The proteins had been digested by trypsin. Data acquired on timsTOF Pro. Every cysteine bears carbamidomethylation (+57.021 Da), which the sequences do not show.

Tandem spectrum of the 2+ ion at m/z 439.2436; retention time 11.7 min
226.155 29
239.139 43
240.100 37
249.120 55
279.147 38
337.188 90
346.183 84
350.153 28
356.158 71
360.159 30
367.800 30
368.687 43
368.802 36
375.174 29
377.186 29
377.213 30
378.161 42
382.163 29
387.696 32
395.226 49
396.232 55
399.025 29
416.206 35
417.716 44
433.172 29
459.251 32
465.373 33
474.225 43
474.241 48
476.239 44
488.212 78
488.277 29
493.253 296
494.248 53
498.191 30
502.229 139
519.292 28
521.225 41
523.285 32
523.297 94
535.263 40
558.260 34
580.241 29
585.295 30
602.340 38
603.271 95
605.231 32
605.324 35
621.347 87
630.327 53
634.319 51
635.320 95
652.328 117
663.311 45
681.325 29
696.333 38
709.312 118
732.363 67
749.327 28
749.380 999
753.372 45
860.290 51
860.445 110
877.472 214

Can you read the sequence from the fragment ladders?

The precursor has m/z 439.2436 and charge 2+, which gives a neutral mass of 876.473 Da.

Take water plus a proton (19.018) as the start and read the y series from the C-terminus:
y ion 395.226: +376.208 = an unresolved gap
y ion 523.285: +128.059 = Q
y ion 652.328: +129.043 = E
y ion 749.380: +97.052 = P
Between the last y ion and the whole peptide (MH+): 128.10 = K

b series, read from the N-terminus, starting from a proton (1.007):
b2 226.155: +225.148 = a gap (could be K + P, in either order)
b ion 630.327: +404.172 = an unresolved gap
Taking water and the last b ion from MH+ leaves 229.14 = a gap (could be K + T, in either order)

From b 630.327, y 395.226 and the neutral mass: 147.07 = F

So far the sequence reads KPEQF[gap 229.14], with masses in place of the unread parts.

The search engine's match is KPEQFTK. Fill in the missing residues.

229.14: TK, 229.143 by calculation
The whole peptide comes to 876.471 Da, against 876.473 measured.

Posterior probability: 99%
Peak annotations:
y6: 749.380
parent: 877.472
int. PEQF: 502.229
y5: 652.328
int. PEQFT: 603.271
b3-H2O: 337.188
b5: 630.327
y5-H2O: 634.319
y3: 395.226
y4: 523.285
y3-H2O: 377.213
b2: 226.155